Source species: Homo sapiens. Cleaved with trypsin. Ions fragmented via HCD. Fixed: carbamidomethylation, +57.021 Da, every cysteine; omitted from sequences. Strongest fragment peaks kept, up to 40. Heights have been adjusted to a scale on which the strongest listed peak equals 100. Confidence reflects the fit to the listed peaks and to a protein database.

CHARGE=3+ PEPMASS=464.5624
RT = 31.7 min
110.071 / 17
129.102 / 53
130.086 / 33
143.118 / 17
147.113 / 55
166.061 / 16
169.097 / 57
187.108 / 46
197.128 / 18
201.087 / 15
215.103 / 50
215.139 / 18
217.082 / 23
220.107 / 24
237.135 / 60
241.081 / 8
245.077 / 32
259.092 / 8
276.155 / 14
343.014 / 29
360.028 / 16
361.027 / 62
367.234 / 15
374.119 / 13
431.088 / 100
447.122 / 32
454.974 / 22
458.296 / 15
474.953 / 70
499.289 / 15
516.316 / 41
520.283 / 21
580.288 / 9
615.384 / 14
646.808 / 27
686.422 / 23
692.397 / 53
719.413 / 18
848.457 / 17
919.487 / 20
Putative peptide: VDEEAEAKMLEK (prob. 99%)
Modified residues: none
Elemental formula: C58H98N14O23S
Calculated monoisotopic mass: 1390.6650 Da
Mass error: +0.3 ppm
Explained intensity: 31%
Source protein: Pre-rRNA-processing protein TSR1 homolog (TSR1, Q2NL82)
Protein positions: 463-474
Species: Homo sapiens
Neutral mass: 1390.665 Da
Residues the ladder does not order: A7-K8, M9-L10
Explained peaks: y1 147.113 | y1-H2O 129.102 | b2 215.103 | a2 187.108 | y1-NH3 130.086 | y11(2+) 646.808 | y4 520.283 | y8 919.487 | y6 719.413 | y7 848.457 | y2 276.155 | internal DEE 374.119 | y10-H2O(2+) 580.288